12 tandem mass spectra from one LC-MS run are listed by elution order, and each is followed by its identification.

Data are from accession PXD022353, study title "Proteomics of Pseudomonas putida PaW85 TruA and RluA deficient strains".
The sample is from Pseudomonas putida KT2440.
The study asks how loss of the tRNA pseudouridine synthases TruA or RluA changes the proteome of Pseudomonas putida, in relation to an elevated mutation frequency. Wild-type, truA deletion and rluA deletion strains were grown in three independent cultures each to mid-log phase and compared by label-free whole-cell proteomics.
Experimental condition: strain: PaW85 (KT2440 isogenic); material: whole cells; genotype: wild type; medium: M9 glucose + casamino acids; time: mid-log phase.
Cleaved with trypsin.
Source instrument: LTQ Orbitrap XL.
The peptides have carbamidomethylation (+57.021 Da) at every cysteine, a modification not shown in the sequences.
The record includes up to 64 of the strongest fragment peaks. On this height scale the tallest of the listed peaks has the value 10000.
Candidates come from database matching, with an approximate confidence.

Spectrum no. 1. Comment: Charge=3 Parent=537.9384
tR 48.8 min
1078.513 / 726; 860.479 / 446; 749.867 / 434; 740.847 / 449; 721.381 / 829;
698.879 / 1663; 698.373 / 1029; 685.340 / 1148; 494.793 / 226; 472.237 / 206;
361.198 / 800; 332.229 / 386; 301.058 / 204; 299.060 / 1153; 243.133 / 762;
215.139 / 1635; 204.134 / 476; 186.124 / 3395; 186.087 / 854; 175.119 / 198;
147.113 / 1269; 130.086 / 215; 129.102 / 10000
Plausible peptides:
1. IEYKGGENPYEGKK, very likely, 90%
Error: -0.4 ppm | Share of listed intensity explained: 65%
Marked peaks: {"y1-H2O": 129.102, "y1-NH3": 130.086, "y1": 147.113, "a2": 215.139, "b2": 243.133, "y3": 332.229, "y6++": 361.198, "y12++": 685.340, "y6": 721.381, "y13-H2O++": 740.847, "y13++": 749.867, "y10": 1078.513}

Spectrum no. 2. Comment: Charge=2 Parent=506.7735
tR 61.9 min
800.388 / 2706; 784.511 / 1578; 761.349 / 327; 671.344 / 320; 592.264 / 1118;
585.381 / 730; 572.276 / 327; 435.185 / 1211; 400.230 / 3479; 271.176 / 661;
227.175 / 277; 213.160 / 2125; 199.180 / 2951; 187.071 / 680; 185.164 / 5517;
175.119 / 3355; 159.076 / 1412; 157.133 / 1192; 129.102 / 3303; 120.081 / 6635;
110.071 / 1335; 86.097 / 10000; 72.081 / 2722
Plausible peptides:
1. VIEVGDPQR, near certain, 99%
Error: -2.4 ppm | Share of listed intensity explained: 57%
Marked peaks: {"imm V": 72.081, "imm L/I": 86.097, "y1": 175.119, "a2": 185.164, "b2": 213.160, "y3": 400.230, "y5": 572.276, "y6": 671.344, "y7": 800.388}

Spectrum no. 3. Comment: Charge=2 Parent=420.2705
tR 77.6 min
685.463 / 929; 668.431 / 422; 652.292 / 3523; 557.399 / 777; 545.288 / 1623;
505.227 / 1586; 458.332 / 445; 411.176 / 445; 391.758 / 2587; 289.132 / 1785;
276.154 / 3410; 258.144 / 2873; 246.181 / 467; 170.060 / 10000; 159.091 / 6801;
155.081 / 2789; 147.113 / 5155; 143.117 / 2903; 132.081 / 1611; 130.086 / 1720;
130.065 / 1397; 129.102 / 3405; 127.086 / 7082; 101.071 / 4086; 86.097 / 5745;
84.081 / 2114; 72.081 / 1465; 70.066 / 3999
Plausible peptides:
1. GPQVVLVK, near certain, 99%
Error: -1.4 ppm | Share of listed intensity explained: 53%
Marked peaks: {"imm P": 70.066, "imm V": 72.081, "imm K-NH3": 84.081, "imm L/I": 86.097, "imm Q": 101.071, "a2": 127.086, "y1-H2O": 129.102, "y1-NH3": 130.086, "y1": 147.113, "b2": 155.081, "y2": 246.181, "y7++": 391.758, "y4": 458.332, "y5": 557.399, "y6-NH3": 668.431, "y6": 685.463}

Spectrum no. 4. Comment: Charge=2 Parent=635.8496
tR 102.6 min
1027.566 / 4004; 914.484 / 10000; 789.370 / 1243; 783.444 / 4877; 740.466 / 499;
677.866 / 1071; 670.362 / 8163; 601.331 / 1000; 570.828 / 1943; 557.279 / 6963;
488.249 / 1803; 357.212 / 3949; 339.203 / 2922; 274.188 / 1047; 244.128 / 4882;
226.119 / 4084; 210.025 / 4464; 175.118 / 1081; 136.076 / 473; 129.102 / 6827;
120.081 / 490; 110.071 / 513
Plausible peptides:
1. DKIMILGGGPNR, near certain, 99%
Error: -1.3 ppm | Share of listed intensity explained: 74%
Marked peaks: {"y1": 175.118, "b2-H2O": 226.119, "b2": 244.128, "b3-H2O": 339.203, "b3": 357.212, "b4": 488.249, "y6": 557.279, "b5": 601.331, "y7": 670.362, "y8": 783.444, "y9": 914.484, "y10": 1027.566}

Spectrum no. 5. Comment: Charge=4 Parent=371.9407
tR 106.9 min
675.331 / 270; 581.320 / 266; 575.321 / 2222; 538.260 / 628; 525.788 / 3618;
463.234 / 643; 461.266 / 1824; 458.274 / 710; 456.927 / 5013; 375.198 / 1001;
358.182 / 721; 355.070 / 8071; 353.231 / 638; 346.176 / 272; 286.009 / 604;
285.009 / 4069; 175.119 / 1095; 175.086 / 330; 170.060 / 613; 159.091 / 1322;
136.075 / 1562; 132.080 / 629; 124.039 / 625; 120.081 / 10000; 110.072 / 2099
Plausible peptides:
1. NANLFHLHYAER, near certain, 99%
Error: +1.1 ppm | Share of listed intensity explained: 36%
Marked peaks: {"imm H": 110.072, "imm F": 120.081, "imm Y": 136.075, "y1": 175.119, "y8+++": 358.182, "y3": 375.198, "y7++": 463.234, "y4": 538.260}

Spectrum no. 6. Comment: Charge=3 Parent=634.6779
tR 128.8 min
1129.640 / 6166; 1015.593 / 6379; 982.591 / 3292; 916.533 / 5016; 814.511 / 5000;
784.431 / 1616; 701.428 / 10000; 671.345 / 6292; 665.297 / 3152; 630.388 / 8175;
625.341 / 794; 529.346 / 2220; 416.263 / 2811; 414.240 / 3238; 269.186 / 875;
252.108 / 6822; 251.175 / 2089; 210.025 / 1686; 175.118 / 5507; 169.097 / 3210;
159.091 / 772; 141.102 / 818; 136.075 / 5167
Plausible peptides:
1. SSPQHQPASPALATLIQR, very likely, 90%
Error: -0.0 ppm | Share of listed intensity explained: 49%
Marked peaks: {"PA-CO internal": 141.102, "PA internal": 169.097, "y1": 175.118, "y3": 416.263, "y4": 529.346, "y5": 630.388, "b6": 665.297, "y6": 701.428, "y7": 814.511, "y9": 982.591}

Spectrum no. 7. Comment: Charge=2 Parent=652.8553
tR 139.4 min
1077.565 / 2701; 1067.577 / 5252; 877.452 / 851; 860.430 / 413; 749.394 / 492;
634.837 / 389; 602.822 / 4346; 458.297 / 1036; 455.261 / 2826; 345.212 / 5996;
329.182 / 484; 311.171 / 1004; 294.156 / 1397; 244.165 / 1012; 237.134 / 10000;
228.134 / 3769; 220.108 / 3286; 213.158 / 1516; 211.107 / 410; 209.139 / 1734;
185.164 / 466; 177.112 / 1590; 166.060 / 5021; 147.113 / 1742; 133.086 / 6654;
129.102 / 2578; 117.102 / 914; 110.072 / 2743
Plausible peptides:
1. VQTVQFFPNPK, near certain, 99%
Error: +2.7 ppm | Share of listed intensity explained: 26%
Marked peaks: {"y1-H2O": 129.102, "y1": 147.113, "b2-NH3": 211.107, "b2": 228.134, "y2": 244.165, "b3-H2O": 311.171, "b3": 329.182, "y4": 455.261, "y6": 749.394, "y7-NH3": 860.430, "y7": 877.452, "y9": 1077.565}

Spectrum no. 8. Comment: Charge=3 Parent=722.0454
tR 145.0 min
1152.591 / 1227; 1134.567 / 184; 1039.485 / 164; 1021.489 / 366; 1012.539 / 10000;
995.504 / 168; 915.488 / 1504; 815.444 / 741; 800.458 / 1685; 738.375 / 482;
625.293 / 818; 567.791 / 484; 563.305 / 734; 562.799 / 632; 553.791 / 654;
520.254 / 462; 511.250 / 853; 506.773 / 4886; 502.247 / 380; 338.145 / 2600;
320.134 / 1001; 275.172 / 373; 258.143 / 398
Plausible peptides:
1. EAHPKPFMTLPDGQNLIQK, very likely, 90%
Error: -0.1 ppm | Share of listed intensity explained: 88%
Marked peaks: {"y2-NH3": 258.143, "y2": 275.172, "b3-H2O": 320.134, "b3": 338.145, "y9++": 506.773, "b9-H2O++": 511.250, "b9++": 520.254, "b10-H2O++": 567.791, "PDGQNL internal": 625.293, "y7": 800.458, "y8": 915.488, "y9-NH3": 995.504, "y9": 1012.539, "b9-H2O": 1021.489, "b10-H2O": 1134.567, "b10": 1152.591}

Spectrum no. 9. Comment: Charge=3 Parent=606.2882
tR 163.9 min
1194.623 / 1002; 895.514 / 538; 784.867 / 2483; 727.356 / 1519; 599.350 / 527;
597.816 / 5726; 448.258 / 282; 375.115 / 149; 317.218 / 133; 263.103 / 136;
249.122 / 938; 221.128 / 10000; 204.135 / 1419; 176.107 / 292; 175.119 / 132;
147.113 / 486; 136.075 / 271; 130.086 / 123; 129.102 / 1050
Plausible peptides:
1. TFDGSDPSDFRQFLGK, very likely, 90%
Error: -0.0 ppm | Share of listed intensity explained: 96%
Marked peaks: {"y1-H2O": 129.102, "y1-NH3": 130.086, "y1": 147.113, "y2": 204.135, "a2": 221.128, "b2": 249.122, "FD internal": 263.103, "y3": 317.218, "DGSD internal": 375.115, "y7++": 448.258, "y10++": 597.816, "y13++": 727.356, "y14++": 784.867, "y7": 895.514, "y10": 1194.623}

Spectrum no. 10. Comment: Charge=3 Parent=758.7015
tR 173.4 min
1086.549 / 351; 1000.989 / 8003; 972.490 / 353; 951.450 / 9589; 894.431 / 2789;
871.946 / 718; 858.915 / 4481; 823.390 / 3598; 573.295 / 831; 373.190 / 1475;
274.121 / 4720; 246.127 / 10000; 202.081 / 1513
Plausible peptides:
1. CLVNAAGAWADRVAEQCGVAR, very likely, 90%
Error: +1.5 ppm | Share of listed intensity explained: 94%
Marked peaks: {"a2": 246.127, "b2": 274.121, "b3": 373.190, "y10++": 573.295, "y15++": 823.390, "y16++": 858.915, "y17++": 894.431, "y18++": 951.450, "y19++": 1000.989}

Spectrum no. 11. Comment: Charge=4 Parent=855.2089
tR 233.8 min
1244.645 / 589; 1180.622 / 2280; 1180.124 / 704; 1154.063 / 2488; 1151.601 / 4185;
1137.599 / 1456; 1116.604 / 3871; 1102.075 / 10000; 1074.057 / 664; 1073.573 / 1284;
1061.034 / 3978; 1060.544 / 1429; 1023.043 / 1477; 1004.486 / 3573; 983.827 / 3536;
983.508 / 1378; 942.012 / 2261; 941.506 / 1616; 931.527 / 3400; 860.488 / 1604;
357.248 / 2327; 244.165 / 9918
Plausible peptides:
1. LWCDRLPIVITRPFNYTGVGQAENFLLPK, very likely, 90%
Error: -0.1 ppm | Share of listed intensity explained: 69%
Marked peaks: {"y2": 244.165, "y3": 357.248, "y7": 860.488, "y8": 931.527, "b15++": 941.506, "b15++ isotope": 942.012, "b25+++": 983.508, "b16++": 1023.043, "b17++": 1073.573, "b18++": 1102.075, "y10": 1116.604, "b19++": 1151.601, "b20++": 1180.124}

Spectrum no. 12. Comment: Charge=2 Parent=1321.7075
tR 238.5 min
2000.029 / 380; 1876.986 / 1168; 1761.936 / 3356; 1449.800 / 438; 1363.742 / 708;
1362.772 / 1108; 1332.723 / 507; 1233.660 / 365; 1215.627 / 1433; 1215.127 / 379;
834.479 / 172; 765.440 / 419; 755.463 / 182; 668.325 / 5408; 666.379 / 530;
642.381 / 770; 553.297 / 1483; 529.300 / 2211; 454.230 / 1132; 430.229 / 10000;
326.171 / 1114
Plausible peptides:
1. IVPLDQVDPQSSPYFSLIIVPGEK via the M+1 peak, very likely, 90%
Share of listed intensity explained: 95%
Marked peaks: {"PLD internal": 326.171, "y4": 430.229, "PLDQ internal": 454.230, "y5": 529.300, "PLDQV internal": 553.297, "y6": 642.381, "b6": 666.379, "PLDQVD internal": 668.325, "y7": 755.463, "b7": 765.440, "y22++": 1215.127, "y22++ isotope": 1215.627, "y12": 1362.772, "y13": 1449.800, "y16": 1761.936, "y17": 1876.986, "b18": 2000.029}